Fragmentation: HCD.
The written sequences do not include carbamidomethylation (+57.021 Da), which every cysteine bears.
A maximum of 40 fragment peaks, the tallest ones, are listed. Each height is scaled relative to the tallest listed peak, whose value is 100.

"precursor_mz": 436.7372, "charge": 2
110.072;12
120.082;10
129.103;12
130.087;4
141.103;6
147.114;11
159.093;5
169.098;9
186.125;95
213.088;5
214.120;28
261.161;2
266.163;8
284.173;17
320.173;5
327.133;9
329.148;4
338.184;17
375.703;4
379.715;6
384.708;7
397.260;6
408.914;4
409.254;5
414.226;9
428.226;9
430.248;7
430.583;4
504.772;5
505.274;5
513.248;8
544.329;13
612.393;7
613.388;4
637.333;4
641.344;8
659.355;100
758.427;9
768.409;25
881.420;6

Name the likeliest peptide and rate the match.
NVDFIHK
Conf.: 99%

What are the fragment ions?
| m/z | ion |
|---|---|
| 659.355 | y5 |
| 186.125 | a2 |
| 214.120 | b2 |
| 284.173 | y2 |
| 544.329 | y4 |
| 110.072 | H immonium |
| 129.103 | y1-H2O |
| 147.114 | y1 |
| 120.082 | F immonium |
| 758.427 | y6 |
| 428.226 | parent-NH3++ |
| 266.163 | y2-H2O |
| 641.344 | y5-H2O |
| 513.248 | internal DFIH |
| 379.715 | y6++ |
| 397.260 | y3 |
| 130.087 | y1-NH3 |
| 329.148 | b3 |
| 261.161 | internal FI |

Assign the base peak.
Ion: y5. m/z: 659.355. Corresponds to the last 5 residues (DFIHK), charge 1+.